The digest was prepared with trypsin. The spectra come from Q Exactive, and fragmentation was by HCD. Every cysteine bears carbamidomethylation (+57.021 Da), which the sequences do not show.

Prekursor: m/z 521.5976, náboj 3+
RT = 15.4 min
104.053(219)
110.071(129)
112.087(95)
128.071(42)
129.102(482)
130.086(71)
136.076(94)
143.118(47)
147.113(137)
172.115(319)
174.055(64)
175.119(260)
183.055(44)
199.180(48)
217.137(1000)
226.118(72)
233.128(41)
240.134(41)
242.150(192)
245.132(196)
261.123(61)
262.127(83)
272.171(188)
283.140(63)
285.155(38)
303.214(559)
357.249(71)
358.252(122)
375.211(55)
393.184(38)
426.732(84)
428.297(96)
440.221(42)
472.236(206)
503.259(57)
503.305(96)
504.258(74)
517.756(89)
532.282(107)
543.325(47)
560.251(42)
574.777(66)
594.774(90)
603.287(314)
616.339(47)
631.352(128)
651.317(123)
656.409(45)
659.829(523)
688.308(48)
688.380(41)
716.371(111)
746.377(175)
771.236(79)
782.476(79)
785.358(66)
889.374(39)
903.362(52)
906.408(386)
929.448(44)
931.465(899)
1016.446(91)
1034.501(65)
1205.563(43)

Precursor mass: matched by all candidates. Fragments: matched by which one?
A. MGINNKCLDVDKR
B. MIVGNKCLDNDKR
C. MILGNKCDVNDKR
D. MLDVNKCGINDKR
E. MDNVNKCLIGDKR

MILGNKCDVNDKR, listed as C. Ion matches (b and y): 4 for A, 6 for B, 14 for C, 6 for D and 3 for E.

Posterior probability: 0.99
Fragment ions: 175.119 (y(1)) | 303.214 (y(2)) | 532.282 (y(4)) | 631.352 (y(5)) | 746.377 (y(6)) | 906.408 (y(7)) | 1034.501 (y(8)) | 517.756 (y(8)^2) | 574.777 (y(9)^2) | 1205.563 (y(10)) | 603.287 (y(10)^2) | 659.829 (y(11)^2) | 440.221 (y(11)^3) | 716.371 (y(12)^2) | 245.132 (b(2)) | 889.374 (y(7)-17) | 594.774 (y(10)-17^2) | 651.317 (y(11)-17^2) | 217.137 (a(2)) | 285.155 (int. LGN) | 104.053 (Imm-M) | 112.087 (Imm-R-17)